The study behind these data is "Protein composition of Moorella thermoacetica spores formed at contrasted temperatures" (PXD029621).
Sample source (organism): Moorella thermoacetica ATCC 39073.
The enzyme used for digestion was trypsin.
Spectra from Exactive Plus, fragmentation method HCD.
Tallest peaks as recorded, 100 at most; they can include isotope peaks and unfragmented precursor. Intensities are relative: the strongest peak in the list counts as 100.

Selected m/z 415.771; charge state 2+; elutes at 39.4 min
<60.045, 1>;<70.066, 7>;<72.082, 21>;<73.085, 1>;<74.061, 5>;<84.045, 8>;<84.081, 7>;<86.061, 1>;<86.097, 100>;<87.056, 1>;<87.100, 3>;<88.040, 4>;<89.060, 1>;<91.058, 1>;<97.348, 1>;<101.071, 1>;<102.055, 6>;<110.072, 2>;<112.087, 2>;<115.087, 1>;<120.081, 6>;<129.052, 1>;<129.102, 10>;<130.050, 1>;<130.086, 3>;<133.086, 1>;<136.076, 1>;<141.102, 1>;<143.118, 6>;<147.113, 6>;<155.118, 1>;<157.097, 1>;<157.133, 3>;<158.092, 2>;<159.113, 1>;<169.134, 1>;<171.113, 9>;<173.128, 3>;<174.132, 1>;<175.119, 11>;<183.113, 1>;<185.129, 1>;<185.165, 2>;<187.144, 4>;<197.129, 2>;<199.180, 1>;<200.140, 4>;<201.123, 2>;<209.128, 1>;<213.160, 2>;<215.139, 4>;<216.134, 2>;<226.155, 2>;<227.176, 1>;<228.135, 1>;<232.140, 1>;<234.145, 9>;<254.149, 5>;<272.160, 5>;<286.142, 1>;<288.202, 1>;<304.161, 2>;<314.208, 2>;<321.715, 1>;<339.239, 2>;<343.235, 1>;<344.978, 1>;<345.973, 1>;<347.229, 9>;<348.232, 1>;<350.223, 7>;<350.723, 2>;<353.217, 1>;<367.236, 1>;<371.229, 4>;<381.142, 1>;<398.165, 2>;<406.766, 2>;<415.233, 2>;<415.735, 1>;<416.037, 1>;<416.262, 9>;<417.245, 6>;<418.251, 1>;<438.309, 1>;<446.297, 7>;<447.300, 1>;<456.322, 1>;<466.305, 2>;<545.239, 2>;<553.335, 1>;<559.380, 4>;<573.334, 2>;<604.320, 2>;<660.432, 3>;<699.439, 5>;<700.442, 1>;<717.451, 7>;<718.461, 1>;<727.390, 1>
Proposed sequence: LGTLVLSK (99%)
Modifications: none | Formula: C38H71N9O11 | Theoretical neutral mass: 829.5273 Da | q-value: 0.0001 | Precursor neutral mass: 829.527 Da | Order taken from the database: none
Labelled peaks:
60.045 imm(S)
72.082 imm(V)
73.085 imm(V) M+1
74.061 imm(T)
84.081 imm(K-NH3)
86.097 imm(L/I)
87.100 imm(L/I) M+1
129.102 y1-H2O
130.086 y1-NH3
143.118 a2
147.113 y1
171.113 b2
173.128 internal-LS-CO
174.132 internal-LS-CO M+1
183.113 internal-LS-H2O
185.165 internal-LV-CO
201.123 internal-LS
213.160 internal-LV
215.139 y4-NH3 2+
216.134 y2-H2O
234.145 y2
254.149 b3-H2O
272.160 b3
314.208 internal-TLV
321.715 y6-H2O 2+
347.229 y3
348.232 y3 M+1
350.223 y7-H2O 2+
350.723 y7-H2O 2+ M+1
367.236 b4-H2O
371.229 internal-GTLV
406.766 parent-H2O 2+
446.297 y4
447.300 y4 M+1
466.305 b5-H2O
559.380 y5
660.432 y6
699.439 y7-H2O
700.442 y7-H2O M+1
717.451 y7
718.461 y7 M+1